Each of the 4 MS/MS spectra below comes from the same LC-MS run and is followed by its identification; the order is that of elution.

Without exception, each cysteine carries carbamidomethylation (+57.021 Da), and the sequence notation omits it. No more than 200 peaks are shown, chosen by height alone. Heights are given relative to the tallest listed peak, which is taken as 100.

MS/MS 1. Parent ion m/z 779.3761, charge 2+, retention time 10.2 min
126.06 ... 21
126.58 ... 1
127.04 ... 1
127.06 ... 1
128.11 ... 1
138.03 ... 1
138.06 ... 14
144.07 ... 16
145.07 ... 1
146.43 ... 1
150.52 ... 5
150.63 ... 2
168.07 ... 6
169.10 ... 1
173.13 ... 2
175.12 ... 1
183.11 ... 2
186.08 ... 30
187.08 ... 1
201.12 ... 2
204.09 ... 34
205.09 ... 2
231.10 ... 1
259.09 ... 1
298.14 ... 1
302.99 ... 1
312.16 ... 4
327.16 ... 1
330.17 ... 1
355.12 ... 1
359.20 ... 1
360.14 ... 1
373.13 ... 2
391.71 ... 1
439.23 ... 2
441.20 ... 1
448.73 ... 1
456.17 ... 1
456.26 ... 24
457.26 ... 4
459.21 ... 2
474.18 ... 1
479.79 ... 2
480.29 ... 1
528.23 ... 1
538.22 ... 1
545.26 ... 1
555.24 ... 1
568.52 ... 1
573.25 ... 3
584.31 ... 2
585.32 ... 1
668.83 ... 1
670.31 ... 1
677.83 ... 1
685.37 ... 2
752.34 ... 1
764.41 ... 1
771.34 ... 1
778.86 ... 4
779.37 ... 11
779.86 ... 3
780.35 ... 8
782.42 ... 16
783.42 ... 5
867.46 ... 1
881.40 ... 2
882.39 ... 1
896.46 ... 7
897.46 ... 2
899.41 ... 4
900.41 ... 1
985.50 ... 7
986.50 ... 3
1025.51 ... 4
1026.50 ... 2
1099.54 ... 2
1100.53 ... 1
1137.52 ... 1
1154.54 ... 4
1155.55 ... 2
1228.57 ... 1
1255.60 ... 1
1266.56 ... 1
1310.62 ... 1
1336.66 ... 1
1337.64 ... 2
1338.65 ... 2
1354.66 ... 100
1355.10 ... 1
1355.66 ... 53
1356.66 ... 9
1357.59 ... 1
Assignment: VTEENPTQPPSR, carrying O-linked sugar of composition HexNAc1 (+203.079 Da) at an undetermined site
Match confidence: good, 90%
Matched peaks:
456.26	y4
584.31	y5
685.37	y6
782.42	y7
391.71	y7^2+
896.46	y8
1025.51	y9
1154.54	y10
1255.60	y11
201.12	b2
459.21	b4
573.25	b5
899.41	b8
439.23	y4-NH3
764.41	y7-H2O
183.11	b2-H2O
312.16	b3-H2O
555.24	b5-H2O
881.40	b8-H2O
882.39	b8-NH3
173.13	a2
545.26	a5
138.06	oxonium HexNAc fragment
144.07	oxonium HexNAc fragment
168.07	oxonium HexNAc-2H2O
186.08	oxonium HexNAc-H2O
204.09	oxonium HexNAc
677.83	Y0^2+
1354.66	Y0
231.10	internal-TE
259.09	internal-EE
327.16	internal-PTQ
355.12	internal-EEN-H2O
360.14	internal-TEE
373.13	internal-EEN
474.18	internal-TEEN
145.07	oxonium HexNAc fragment M+1
187.08	oxonium HexNAc-H2O M+1
205.09	oxonium HexNAc M+1
457.26	y4 M+1
585.32	y5 M+1
783.42	y7 M+1
897.46	y8 M+1
900.41	b8 M+1
1155.55	y10 M+1
1355.66	Y0 M+1
1356.66	Y0 M+2

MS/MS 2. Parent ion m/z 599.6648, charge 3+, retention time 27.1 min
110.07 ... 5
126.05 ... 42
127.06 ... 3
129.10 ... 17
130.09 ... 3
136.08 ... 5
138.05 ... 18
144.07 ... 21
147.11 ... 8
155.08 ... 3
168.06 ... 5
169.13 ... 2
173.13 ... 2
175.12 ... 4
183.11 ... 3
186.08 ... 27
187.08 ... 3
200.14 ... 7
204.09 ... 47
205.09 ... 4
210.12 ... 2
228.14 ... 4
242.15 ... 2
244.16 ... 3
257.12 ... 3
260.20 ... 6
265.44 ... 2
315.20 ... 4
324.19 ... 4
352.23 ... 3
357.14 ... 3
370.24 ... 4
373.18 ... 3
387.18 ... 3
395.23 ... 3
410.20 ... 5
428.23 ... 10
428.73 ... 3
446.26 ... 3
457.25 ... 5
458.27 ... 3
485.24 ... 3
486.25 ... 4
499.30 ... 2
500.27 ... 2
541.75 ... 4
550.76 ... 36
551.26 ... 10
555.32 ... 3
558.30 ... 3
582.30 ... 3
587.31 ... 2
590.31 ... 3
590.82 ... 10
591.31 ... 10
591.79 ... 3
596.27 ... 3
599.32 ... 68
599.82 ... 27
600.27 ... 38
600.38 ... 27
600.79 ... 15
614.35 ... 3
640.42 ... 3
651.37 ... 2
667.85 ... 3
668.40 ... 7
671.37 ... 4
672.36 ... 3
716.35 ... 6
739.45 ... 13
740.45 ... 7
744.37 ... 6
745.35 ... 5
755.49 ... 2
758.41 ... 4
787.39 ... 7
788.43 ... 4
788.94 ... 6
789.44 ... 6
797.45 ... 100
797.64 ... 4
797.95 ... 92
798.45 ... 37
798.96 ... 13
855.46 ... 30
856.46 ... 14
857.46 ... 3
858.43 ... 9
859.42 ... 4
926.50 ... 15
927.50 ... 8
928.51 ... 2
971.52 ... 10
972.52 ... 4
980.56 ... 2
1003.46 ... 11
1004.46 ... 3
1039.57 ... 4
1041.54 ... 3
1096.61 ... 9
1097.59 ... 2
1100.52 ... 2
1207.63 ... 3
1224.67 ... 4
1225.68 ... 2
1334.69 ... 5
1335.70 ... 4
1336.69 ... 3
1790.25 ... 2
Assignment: KLQQGIAPS[Glycan:O-HexNAc1]GPAGELK
Match confidence: good, 90%
Bond coverage: 11 of 15; Protein match: Nucleobindin-2 (Nucb2, P81117); Taxon: Mus musculus; Stretches of unproven order: K1-Q3, P11-A12, G13-E14
Matched peaks:
147.11	y1
260.20	y2
446.26	y4
614.35	y6
671.37	y7
758.41	y8
855.46	y9
428.23	y9^2+
926.50	y10
1039.57	y11
1096.61	y12
1224.67	y13
370.24	b3
555.32	b5
668.40	b6
739.45	b7
980.56	b10
1334.69	b14
667.85	b14^2+
129.10	y1-H2O
130.09	y1-NH3
500.27	y5-NH3
1207.63	y13-NH3
352.23	b3-H2O
138.05	oxonium HexNAc fragment
144.07	oxonium HexNAc fragment
168.06	oxonium HexNAc-2H2O
186.08	oxonium HexNAc-H2O
204.09	oxonium HexNAc
797.45	Y0^2+
155.08	internal-GP
242.15	internal-LQ
257.12	internal-QQ
187.08	oxonium HexNAc-H2O M+1
205.09	oxonium HexNAc M+1
740.45	b7 M+1
797.95	Y0^2+ M+1
798.45	Y0^2+ M+2
798.96	Y0^2+ M+3
856.46	y9 M+1
857.46	y9 M+2
927.50	y10 M+1
1225.68	y13 M+1

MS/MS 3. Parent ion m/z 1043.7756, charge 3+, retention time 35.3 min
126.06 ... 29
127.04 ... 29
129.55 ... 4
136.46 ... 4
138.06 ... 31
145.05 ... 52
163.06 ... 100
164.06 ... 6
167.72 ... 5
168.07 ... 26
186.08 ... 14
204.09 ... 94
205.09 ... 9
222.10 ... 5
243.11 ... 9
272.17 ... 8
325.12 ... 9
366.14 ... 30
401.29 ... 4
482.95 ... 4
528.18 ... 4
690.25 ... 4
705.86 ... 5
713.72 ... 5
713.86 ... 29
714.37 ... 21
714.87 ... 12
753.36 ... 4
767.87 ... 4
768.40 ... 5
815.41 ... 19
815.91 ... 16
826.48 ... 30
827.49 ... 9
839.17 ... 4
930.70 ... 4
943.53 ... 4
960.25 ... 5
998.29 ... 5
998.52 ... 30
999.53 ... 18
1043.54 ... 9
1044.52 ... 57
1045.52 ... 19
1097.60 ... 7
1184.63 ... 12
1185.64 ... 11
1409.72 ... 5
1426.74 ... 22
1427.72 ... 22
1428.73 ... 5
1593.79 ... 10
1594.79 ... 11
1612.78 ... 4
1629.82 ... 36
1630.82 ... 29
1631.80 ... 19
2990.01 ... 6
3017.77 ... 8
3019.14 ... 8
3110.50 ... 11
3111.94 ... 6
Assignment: N[Glycan:HexNAc2Hex8]QSVGDPNVDLIR
Match confidence: good, 90%
Bond coverage: 5 of 12; Protein match: Lysosome membrane protein 2 (Scarb2, O35114); Taxon: Mus musculus; Stretches of unproven order: N1-Q2, G5-D6, P7-D10, L11-R13
Matched peaks:
401.29	y3
826.48	y7
998.52	y9
1097.60	y10
1184.63	y11
243.11	b2
138.06	oxonium HexNAc fragment
168.07	oxonium HexNAc-2H2O
186.08	oxonium HexNAc-H2O
204.09	oxonium HexNAc
366.14	oxonium HexHexNAc
528.18	oxonium Hex2HexNAc
713.86	Y0^2+
815.41	Y1^2+
1426.74	Y0
1629.82	Y1
205.09	oxonium HexNAc M+1
714.37	Y0^2+ M+1
714.87	Y0^2+ M+2
815.91	Y1^2+ M+1
999.53	y9 M+1
1185.64	y11 M+1
1630.82	Y1 M+1

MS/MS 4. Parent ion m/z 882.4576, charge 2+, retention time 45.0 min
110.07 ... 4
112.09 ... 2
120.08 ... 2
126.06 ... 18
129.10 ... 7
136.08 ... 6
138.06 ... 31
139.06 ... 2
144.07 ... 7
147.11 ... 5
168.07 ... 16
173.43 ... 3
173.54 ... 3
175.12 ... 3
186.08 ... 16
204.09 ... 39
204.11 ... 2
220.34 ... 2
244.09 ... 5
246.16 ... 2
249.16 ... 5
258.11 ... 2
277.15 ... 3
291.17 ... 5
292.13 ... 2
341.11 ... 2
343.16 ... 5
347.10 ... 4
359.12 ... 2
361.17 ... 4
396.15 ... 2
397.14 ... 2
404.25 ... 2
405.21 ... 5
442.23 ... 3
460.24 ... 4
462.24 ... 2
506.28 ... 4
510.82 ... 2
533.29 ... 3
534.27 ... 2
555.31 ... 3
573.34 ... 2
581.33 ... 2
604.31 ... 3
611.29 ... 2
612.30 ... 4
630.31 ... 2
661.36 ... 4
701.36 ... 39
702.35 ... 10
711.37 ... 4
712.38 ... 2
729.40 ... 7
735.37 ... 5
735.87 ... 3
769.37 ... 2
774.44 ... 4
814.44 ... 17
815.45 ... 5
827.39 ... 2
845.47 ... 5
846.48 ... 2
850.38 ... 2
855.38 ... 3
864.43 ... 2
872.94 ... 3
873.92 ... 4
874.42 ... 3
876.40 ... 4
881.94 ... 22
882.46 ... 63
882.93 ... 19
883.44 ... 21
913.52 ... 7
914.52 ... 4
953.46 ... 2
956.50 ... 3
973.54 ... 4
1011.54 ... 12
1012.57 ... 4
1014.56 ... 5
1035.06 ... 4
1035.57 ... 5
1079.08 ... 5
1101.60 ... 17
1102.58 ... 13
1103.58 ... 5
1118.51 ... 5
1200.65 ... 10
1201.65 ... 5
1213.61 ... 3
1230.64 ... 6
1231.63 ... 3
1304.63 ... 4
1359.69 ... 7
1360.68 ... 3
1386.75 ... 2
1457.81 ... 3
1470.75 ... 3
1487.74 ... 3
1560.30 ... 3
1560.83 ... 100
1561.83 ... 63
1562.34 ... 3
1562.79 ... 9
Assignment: SSSVVSTVLPGPSSTR, carrying O-linked sugar of composition HexNAc1 (+203.079 Da) at an undetermined site
Match confidence: good, 90%
Matched peaks:
175.12	y1
604.31	y6
701.36	y7
814.44	y8
913.52	y9
1101.60	y11
1200.65	y12
1386.75	y14
361.17	b4
460.24	b5
1014.56	b11
244.09	b3-H2O
343.16	b4-H2O
442.23	b5-H2O
630.31	b7-H2O
138.06	oxonium HexNAc fragment
144.07	oxonium HexNAc fragment
168.07	oxonium HexNAc-2H2O
186.08	oxonium HexNAc-H2O
204.09	oxonium HexNAc
1560.83	Y0
882.46	p^2+
139.06	oxonium HexNAc fragment M+1
815.45	y8 M+1
914.52	y9 M+1
1201.65	y12 M+1
1561.83	Y0 M+1

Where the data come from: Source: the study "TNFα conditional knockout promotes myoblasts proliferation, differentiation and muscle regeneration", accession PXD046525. The sample originates from Mus musculus. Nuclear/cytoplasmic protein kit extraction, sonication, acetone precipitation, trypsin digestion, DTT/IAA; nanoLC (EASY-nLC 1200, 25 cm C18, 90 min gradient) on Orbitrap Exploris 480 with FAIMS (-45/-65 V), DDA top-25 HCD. Sample details: material: primary myoblasts; genotype: floxed control (Tnf flox); time: 2 days differentiation; extract: cytoplasmic protein fraction. Cleaved with trypsin. MS2 spectra: HCD, acquired on Orbitrap Exploris 480.